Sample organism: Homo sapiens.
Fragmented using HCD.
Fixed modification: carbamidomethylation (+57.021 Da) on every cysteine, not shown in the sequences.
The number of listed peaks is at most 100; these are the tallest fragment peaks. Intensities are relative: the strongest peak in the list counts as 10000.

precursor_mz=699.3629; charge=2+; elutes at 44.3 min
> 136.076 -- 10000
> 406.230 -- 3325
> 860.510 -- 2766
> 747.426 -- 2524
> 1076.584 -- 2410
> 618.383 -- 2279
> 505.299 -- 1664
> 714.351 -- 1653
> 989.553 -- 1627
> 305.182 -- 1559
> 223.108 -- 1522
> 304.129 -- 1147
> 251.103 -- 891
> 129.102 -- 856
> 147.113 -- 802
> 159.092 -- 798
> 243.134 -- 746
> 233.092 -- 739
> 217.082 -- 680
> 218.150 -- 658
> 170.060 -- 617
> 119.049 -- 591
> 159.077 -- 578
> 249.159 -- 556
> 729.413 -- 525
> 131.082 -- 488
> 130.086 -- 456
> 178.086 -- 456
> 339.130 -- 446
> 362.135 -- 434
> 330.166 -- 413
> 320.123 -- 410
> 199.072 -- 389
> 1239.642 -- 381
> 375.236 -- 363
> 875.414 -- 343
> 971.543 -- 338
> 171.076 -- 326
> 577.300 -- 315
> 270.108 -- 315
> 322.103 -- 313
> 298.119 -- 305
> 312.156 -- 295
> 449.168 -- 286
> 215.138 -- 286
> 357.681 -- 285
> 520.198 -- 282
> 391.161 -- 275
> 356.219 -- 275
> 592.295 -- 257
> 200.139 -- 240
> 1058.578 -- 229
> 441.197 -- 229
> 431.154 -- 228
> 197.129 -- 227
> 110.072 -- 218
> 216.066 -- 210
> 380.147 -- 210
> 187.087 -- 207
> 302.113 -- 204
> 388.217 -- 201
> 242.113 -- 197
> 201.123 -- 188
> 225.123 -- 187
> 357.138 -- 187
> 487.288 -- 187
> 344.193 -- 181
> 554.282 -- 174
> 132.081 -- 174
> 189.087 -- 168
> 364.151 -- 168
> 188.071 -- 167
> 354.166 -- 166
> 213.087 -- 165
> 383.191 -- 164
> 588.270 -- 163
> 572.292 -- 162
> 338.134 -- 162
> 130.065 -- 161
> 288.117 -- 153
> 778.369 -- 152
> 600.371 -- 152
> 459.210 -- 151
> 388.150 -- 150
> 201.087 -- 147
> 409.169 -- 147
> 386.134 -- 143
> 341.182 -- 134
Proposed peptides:
1. ASYSELELVTSAK	0.99
Modified residues: none | Chemical formula: C61H100N14O23 | Calculated mass: 1396.7086 Da | Cleavages seen: 11 of 12 | Neutral mass: 1396.711 Da
Matched peaks:
147.113,y1
218.150,y2
305.182,y3
406.230,y4
505.299,y5
618.383,y6
747.426,y7
860.510,y8
989.553,y9
1076.584,y10
1239.642,y11
159.077,b2
409.169,b4
129.102,y1-18
130.086,y1-17
200.139,y2-18
201.123,y2-17
388.217,y4-18
487.288,y5-18
600.371,y6-18
729.413,y7-18
971.543,y9-18
1058.578,y10-18
304.129,b3-18
391.161,b4-18
875.414,b8-18
131.082,a2
171.076,int TS-18
189.087,int TS
199.072,int SE-18
215.138,int EL-28
217.082,int SE
223.108,int SY-28
225.123,int EL-18
233.092,int SY-18
243.134,int EL
251.103,int SY
312.156,int SEL-18
320.123,int SYS-18
330.166,int SEL
338.134,int SYS
356.219,int LEL
362.135,int YSE-18
380.147,int YSE
459.210,int SELE
136.076,Y immonium